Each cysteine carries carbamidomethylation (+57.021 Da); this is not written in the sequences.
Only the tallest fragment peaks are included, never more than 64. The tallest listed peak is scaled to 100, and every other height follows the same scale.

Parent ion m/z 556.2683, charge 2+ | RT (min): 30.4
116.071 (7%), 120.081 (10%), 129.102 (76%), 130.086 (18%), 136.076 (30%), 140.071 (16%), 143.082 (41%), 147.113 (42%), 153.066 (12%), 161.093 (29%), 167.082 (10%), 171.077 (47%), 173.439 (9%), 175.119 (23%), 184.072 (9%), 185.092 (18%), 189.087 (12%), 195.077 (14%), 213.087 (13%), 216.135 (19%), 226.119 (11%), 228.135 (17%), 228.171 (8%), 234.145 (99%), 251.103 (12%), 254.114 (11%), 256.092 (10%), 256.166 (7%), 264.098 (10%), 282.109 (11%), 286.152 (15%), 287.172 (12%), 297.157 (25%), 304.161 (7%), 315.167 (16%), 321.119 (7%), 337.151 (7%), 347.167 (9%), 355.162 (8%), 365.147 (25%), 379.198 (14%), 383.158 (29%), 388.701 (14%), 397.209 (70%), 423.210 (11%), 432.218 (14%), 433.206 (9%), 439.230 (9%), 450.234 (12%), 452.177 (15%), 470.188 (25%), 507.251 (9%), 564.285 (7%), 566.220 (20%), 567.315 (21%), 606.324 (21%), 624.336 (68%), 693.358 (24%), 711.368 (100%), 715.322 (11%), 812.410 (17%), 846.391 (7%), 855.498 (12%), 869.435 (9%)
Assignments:
- y1 +K, 147.113
- y2 +S, 234.145
- y3 +Y, 397.209
- y5 +GI, 567.315
- y6 +G, 624.336
- y7 +S, 711.368
- y8 +T, 812.410
- b2 +(pyro)-QT, 213.087
- b8, 715.322
- y1-H2O, 129.102
- y1-NH3, 130.086
- y2-H2O, 216.135
- y3-H2O, 379.198
- y6-H2O, 606.324
- y6-NH3^2+, 304.161
- y7-H2O, 693.358
- b2-H2O, 195.077
- b3-H2O, 282.109
- b4-H2O, 383.158
- b5-H2O, 470.188
- a2, 185.092
- int(TS-CO), 161.093
- int(TS-H2O), 171.077
- int(TS), 189.087
- int(GGI), 228.135
- int(YS), 251.103
- int(SGGI), 315.167
- immonium Y, 136.076
Proposed peptide: (pyro)-QTSTSGGIYSK
Estimated confidence: 99%
Other possibilities: none in contention
Theoretical neutral mass: 1110.5193 Da | Cleavages seen: 8 of 10 | Protein: Acrosomal protein KIAA1210 (KIAA1210, Q9ULL0) | Order taken from the database: Q1-T2, G7-I8

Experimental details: Taxonomy: Homo sapiens. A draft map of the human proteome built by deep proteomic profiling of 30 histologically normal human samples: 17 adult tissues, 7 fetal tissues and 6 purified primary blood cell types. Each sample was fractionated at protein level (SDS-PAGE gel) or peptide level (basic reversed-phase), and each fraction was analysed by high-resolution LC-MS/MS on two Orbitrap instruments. Sample details: clinical group: histologically normal; time: adult; material: testis; extract: basic reversed-phase peptide fractionation; method: basic reversed-phase fractionation, LTQ Orbitrap Elite; fraction: 15. The proteins had been digested by trypsin. These are HCD spectra.